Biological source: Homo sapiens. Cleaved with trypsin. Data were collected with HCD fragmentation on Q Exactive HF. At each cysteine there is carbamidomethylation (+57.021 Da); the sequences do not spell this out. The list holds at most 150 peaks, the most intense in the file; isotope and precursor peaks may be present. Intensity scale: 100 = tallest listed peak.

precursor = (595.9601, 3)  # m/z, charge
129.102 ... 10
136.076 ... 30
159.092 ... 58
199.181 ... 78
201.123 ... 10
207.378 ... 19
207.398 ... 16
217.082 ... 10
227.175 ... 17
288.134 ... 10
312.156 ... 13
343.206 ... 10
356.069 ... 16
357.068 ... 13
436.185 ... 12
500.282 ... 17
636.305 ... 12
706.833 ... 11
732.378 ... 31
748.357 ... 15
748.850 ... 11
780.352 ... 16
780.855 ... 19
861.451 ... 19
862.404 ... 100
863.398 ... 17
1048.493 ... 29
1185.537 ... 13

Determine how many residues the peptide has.
Its length is 14 residues.

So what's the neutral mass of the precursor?
Taking the proton mass 1.00728 off the m/z and then multiplying by 3 gives 1784.858 Da.

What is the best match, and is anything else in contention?
LIM[Oxidation]VQHWPETVCEK
Est. probability: 99%
Could also be: none close

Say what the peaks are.
y1-H2O = 129.102; immonium W = 159.092; a2 = 199.181; internal-TV = 201.123; b2 = 227.175; y3 = 436.185; y5 = 636.305; y11²⁺ = 706.833; y12-CH4SO²⁺ = 748.357; y12²⁺ = 780.352; y12²⁺ M+1 = 780.855; y7 = 862.404; y8 = 1048.493; y9 = 1185.537

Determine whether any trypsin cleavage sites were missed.
None present.